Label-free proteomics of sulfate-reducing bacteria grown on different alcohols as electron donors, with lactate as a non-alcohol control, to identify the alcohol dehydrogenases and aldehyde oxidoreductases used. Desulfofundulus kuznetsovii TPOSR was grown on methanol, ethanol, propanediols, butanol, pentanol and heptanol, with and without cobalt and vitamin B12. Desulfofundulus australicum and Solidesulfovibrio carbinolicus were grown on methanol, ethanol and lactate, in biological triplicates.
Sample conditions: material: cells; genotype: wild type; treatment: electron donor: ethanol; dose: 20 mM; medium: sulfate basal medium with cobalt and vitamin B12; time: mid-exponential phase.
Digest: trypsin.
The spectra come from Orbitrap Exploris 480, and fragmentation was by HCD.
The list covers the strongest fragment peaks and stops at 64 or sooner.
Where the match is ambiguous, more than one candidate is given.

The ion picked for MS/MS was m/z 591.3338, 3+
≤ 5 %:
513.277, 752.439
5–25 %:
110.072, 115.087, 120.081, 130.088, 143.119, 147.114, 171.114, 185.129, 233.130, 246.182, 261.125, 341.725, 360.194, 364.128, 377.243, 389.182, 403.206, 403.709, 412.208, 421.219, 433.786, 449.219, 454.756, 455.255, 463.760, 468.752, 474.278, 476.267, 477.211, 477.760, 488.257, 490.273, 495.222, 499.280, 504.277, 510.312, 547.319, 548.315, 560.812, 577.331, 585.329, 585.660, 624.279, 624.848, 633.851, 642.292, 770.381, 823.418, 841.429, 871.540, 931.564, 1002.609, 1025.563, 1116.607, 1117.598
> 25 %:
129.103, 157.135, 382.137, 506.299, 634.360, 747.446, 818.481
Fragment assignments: 147.114: y1 +K, 246.182: y2 +V, 506.299: y4 +PY, 577.331: y5 +A, 634.360: y6 +G, 747.446: y7 +L, 818.481: y8 +A, 931.564: y9 +L, 1002.609: y10 +A, 548.315: y15^3, 382.137: b3 +EDH, 495.222: b4 +I, 642.292: b5 +F, 770.381: b6 +K, 841.429: b7 +A, 421.219: b7^2, 477.760: b8^2 +L, 513.277: b9^2 +A, 633.851: b12^2 +LGA, 129.103: y1-H2O, 130.088: y1-NH3, 364.128: b3-H2O, 477.211: b4-H2O, 624.279: b5-H2O, 823.418: b7-H2O, 412.208: b7-H2O^2, 468.752: b8-H2O^2, 504.277: b9-H2O^2, 560.812: b10-H2O^2, 624.848: b12-H2O^2, 585.329: parent-H2O^3, 585.660: parent-NH3^3, 143.119: internal LG-CO, 157.135: internal AL-CO, 171.114: internal LG, 185.129: internal AL, 233.130: internal PY-CO, 261.125: internal PY, 360.194: internal PYV, 389.182: internal GAPY, 110.072: H immonium, 120.081: F immonium
Likeliest peptide: EDHIFKALALGAPYVK
Estimated confidence: almost certain
Mods: none
Formula: C84H130N20O22
Theoretical neutral mass: 1770.9669 Da
Mass error: +7.2 ppm
Backbone bonds with an ion: 13 of 15
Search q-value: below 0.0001
Observed mass: 1770.980 Da
Stretches of unproven order: D2-H3, P13-Y14